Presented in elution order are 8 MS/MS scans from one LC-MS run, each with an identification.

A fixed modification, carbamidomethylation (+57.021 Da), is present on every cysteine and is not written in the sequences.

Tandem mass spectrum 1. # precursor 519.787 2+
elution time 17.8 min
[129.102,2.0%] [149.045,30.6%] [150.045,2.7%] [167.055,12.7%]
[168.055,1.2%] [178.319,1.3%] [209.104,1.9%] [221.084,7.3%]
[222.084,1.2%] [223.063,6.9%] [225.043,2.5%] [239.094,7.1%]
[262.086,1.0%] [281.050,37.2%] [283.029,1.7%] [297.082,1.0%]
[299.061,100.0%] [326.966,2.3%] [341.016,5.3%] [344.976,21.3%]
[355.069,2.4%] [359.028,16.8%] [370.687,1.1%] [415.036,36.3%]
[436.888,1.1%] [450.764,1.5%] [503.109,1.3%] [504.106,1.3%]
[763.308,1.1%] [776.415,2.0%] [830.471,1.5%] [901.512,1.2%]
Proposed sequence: HANLTLQNK (fairly confident, 90%)
Fragment matches:
y7	830.471
y8 +A	901.512
b2 +HA	209.104
y1-H2O	129.102

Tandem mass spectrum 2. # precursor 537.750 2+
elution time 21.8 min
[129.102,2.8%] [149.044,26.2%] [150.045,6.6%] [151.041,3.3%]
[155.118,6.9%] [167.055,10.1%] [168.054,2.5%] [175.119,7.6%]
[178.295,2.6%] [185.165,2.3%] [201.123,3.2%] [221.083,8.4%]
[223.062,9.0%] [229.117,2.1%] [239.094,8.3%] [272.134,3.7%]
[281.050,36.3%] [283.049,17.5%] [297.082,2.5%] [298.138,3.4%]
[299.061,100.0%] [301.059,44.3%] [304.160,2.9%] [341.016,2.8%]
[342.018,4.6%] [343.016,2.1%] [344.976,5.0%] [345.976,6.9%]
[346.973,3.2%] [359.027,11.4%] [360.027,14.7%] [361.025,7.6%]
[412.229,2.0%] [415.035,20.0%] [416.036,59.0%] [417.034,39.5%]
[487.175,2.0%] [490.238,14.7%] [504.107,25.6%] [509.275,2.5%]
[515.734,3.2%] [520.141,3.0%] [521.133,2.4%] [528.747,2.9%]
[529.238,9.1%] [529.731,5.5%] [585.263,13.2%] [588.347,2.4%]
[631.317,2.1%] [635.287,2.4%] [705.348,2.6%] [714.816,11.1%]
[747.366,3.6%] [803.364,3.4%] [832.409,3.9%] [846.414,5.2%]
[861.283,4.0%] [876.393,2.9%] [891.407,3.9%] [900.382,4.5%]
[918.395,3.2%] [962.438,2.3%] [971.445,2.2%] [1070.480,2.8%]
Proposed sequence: RDTPDWER (fairly confident, 90%)
Fragment matches:
y1 +R	175.119
y2 +E	304.160
y3 +W	490.238
y6 +TPD	803.364
y7 +D	918.395
b2 +RD	272.134
b5 +TPD	585.263
b7 +WE	900.382
p-H2O^2	528.747
p-NH3^2	529.238

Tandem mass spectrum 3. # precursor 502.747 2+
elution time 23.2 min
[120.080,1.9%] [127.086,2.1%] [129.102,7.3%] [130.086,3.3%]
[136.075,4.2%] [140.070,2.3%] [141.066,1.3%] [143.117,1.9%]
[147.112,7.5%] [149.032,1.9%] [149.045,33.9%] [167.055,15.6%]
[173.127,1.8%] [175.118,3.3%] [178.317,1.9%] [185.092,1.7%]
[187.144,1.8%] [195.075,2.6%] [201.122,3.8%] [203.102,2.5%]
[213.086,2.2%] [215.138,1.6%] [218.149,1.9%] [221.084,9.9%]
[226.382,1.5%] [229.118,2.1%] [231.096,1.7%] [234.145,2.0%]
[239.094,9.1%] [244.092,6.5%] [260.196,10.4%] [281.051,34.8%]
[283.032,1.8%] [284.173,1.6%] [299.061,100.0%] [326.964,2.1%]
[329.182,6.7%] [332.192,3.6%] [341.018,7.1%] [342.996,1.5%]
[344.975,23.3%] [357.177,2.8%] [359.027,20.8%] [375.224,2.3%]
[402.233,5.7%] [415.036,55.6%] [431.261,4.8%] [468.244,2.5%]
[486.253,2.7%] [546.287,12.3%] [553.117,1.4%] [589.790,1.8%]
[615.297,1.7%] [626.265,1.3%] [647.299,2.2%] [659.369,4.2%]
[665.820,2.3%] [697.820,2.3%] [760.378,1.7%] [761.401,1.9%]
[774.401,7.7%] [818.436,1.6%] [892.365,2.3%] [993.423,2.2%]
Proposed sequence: ETDLDVNAK (fairly confident, 90%)
Fragment matches:
y1 +K	147.112
y2 +A	218.149
y3 +N	332.192
y4 +V	431.261
y5 +D	546.287
y6 +L	659.369
y7 +D	774.401
b2 +ET	231.096
y1-H2O	129.102
y1-NH3	130.086
y2-NH3	201.122
b2-H2O	213.086
a2	203.102

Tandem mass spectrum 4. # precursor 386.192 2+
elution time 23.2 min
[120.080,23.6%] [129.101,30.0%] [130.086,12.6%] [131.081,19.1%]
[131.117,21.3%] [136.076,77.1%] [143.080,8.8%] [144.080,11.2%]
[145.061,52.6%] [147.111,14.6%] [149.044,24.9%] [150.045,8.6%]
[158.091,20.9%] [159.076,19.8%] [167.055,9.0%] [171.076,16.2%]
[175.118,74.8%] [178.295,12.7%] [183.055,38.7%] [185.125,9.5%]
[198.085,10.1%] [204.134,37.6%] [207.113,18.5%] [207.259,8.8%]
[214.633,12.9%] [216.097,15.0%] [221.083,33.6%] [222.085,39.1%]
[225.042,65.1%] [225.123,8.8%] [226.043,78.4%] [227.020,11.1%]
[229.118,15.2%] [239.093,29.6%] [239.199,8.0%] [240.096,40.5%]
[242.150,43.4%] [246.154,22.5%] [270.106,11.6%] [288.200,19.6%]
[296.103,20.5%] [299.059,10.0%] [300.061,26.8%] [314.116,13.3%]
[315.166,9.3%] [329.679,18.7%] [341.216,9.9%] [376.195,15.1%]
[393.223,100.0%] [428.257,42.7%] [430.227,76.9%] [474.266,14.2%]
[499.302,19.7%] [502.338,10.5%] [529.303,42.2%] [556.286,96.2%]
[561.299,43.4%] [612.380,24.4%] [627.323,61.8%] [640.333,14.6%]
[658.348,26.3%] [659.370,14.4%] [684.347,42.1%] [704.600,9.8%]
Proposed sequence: SGAYFAR (confident, 99%)
Fragment matches:
y1 +R	175.118
y2 +A	246.154
y3 +F	393.223
y4 +Y	556.286
y5 +A	627.323
y6 +G	684.347
b2 +SG	145.061
b3 +A	216.097
y1-NH3	158.091
y3-NH3	376.195
b3-H2O	198.085
imm(F)	120.080
imm(Y)	136.076

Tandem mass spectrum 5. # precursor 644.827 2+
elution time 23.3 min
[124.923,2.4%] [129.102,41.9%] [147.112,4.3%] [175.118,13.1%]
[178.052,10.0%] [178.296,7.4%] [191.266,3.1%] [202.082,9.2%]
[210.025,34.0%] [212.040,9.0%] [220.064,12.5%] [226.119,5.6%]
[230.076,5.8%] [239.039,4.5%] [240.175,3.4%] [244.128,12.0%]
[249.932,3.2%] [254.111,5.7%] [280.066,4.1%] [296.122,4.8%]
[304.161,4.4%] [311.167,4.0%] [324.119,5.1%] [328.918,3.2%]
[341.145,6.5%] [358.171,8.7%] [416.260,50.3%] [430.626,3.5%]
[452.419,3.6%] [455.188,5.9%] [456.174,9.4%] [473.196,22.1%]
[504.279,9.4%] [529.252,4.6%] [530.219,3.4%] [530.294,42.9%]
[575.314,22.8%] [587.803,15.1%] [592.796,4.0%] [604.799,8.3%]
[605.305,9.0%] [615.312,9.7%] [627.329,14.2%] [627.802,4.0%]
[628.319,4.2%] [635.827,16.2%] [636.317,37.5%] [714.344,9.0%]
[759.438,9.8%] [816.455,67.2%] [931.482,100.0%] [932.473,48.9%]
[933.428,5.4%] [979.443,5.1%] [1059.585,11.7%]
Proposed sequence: NDKDGIAATVER (confident, 99%)
Fragment matches:
y1 +R	175.118
y2 +E	304.161
y4 +TV	504.279
y5 +A	575.314
y7 +IA	759.438
y8 +G	816.455
y9 +D	931.482
y10 +K	1059.585
y10^2	530.294
y11^2 +D	587.803
b2 +ND	230.076
b3 +K	358.171
b4 +D	473.196
b5 +G	530.219
b7 +IA	714.344
b3-NH3	341.145
b4-H2O	455.188
b4-NH3	456.174
a2	202.082
p-H2O^2	635.827
p-NH3^2	636.317
int DK	244.128

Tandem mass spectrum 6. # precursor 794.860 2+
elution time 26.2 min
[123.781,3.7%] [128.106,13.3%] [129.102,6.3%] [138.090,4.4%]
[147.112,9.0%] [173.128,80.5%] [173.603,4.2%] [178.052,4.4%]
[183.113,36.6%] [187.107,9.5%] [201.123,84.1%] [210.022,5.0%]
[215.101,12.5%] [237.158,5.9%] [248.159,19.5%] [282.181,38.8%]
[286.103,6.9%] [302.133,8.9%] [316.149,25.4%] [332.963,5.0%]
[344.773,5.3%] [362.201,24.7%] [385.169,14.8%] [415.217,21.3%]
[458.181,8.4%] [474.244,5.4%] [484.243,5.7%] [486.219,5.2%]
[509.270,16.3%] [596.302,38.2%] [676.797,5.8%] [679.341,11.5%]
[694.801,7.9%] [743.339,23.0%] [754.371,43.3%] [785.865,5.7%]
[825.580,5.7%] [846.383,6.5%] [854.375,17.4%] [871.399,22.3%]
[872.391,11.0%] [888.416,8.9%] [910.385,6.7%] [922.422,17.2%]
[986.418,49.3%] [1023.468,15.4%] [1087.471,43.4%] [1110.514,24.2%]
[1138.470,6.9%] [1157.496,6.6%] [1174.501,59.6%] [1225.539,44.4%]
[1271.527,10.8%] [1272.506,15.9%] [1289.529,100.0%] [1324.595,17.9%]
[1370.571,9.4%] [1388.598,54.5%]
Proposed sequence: VTVDSTDQM[+15.9949]SFNTK (confident, 99%)
Fragment matches:
y1 +K	147.112
y2 +T	248.159
y3 +N	362.201
y4 +F	509.270
y5 +S	596.302
y6 +M[+15.9949]	743.339
y7 +Q	871.399
y8 +D	986.418
y9 +T	1087.471
y10 +S	1174.501
y11 +D	1289.529
y12 +V	1388.598
y12^2	694.801
b2 +VT	201.123
b4 +VD	415.217
b8	846.383
y1-H2O	129.102
y6-CH4SO	679.341
y7-NH3	854.375
y8-CH4SO	922.422
y9-CH4SO	1023.468
y11-H2O	1271.527
y11-NH3	1272.506
y12-CH4SO	1324.595
y12-H2O	1370.571
b2-H2O	183.113
b3-H2O	282.181
b5-H2O	484.243
a2	173.128
int VD-CO	187.107
int VD	215.101
int VDS	302.133
int TVD	316.149

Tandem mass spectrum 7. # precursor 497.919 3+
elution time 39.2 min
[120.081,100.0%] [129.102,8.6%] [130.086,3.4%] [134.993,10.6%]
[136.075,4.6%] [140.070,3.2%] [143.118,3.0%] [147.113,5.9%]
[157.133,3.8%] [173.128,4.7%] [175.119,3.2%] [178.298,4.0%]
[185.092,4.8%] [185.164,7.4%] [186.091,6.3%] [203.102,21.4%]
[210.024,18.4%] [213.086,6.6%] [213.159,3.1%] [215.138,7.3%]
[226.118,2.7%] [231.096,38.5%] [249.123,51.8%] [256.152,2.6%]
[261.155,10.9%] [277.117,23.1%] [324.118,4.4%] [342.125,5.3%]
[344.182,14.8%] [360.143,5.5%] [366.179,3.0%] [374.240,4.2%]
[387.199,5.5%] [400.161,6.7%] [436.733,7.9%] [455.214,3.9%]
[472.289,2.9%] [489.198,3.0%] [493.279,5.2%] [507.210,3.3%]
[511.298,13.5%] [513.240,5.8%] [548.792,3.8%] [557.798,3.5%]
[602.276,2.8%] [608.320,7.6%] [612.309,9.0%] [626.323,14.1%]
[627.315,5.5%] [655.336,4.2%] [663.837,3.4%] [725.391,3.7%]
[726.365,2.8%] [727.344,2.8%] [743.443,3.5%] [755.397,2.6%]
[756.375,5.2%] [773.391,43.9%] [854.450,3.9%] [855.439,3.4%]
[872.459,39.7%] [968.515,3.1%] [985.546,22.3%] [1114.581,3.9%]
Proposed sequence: FETEIVFDHINK (confident, 99%)
Fragment matches:
y1 +K	147.113
y2 +N	261.155
y3 +I	374.240
y4 +H	511.298
y4^2	256.152
y5 +D	626.323
y6 +F	773.391
y6^2	387.199
y7 +V	872.459
y7^2	436.733
y8 +I	985.546
y8^2	493.279
y9 +E	1114.581
y9^2	557.798
y10^2 +T	608.320
b2 +FE	277.117
b4 +TE	507.210
y1-H2O	129.102
y1-NH3	130.086
y7-H2O	854.450
y7-NH3	855.439
y8-NH3	968.515
y9-H2O^2	548.792
y11-H2O^2	663.837
b4-H2O	489.198
b5-H2O	602.276
a2	249.123
int IV-CO	185.164
int ET-CO	203.102
int ET-H2O	213.086
int IV	213.159
int ET	231.096
int TEI	344.182
int DHI	366.179
int FDH	400.161
imm(F)	120.081

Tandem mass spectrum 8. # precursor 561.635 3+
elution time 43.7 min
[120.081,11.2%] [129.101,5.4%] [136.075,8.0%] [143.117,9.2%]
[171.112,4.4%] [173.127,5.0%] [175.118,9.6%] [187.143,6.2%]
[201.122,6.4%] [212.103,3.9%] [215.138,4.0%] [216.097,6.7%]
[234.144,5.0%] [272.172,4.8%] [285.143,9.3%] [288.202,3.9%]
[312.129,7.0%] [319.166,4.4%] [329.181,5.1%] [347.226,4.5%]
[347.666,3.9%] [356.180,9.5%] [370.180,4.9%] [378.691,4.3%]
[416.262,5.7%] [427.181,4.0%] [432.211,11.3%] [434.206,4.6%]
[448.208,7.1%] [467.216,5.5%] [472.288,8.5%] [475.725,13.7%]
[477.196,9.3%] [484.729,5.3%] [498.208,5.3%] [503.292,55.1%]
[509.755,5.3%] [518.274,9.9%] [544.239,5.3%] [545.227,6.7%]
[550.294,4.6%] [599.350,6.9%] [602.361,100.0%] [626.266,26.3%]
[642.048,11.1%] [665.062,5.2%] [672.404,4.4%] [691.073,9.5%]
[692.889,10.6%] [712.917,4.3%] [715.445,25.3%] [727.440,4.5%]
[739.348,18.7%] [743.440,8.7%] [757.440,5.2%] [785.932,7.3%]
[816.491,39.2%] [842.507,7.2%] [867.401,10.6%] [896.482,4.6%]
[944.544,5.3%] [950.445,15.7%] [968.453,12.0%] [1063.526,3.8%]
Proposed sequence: SSHWQLQTIVSQLR (confident, 99%)
Fragment matches:
y1 +R	175.118
y2 +L	288.202
y3 +Q	416.262
y4 +S	503.292
y5 +V	602.361
y6 +I	715.445
y7 +T	816.491
y8 +Q	944.544
b3 +SSH	312.129
b4 +W	498.208
b5 +Q	626.266
b6 +L	739.348
b6^2	370.180
b7 +Q	867.401
b7^2	434.206
b8 +T	968.453
b8^2	484.729
b8-H2O	950.445
b8-H2O^2	475.725
b9-H2O	1063.526
int TI-CO	187.143
int TI	215.138
int SQ	216.097
int SQL	329.181

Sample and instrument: The digest was prepared with trypsin. Data were collected with HCD fragmentation on LTQ Orbitrap Elite.